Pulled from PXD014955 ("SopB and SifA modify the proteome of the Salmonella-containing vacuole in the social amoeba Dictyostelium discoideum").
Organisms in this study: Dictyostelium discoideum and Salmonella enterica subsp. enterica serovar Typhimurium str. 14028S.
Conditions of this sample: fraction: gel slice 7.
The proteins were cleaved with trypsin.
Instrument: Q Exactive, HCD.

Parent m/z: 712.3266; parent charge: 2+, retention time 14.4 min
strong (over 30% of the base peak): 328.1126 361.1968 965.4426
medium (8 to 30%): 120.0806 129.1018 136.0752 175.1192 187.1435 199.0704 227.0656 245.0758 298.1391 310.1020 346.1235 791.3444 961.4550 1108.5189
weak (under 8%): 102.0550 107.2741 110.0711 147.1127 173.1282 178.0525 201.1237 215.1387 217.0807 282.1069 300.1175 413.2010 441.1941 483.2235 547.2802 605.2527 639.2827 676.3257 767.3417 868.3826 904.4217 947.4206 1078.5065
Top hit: EDTLPTQYDWR
Confidence: confident
Modified residues: none
Formula: C63H90N16O22
Monoisotopic mass: 1422.6416 Da
Mass error: -2.0 ppm
Intensity explained: 63%
Cleavages seen: 8 of 10
Ion assignments: a_1 (102.0550); immonium Y (136.0752); y_1 (175.1192); int TL-CO (187.1435); int TL (215.1387); a_2 (217.0807); b_2-H2O (227.0656); b_2 (245.0758); b_3-H2O (328.1126); b_3 (346.1235); y_2 (361.1968); b_4-H2O (441.1941); y_7²⁺ (483.2235); int PTQYD (605.2527); y_4 (639.2827); y_5 (767.3417); y_6 (868.3826); y_7-H2O (947.4206); y_7 (965.4426)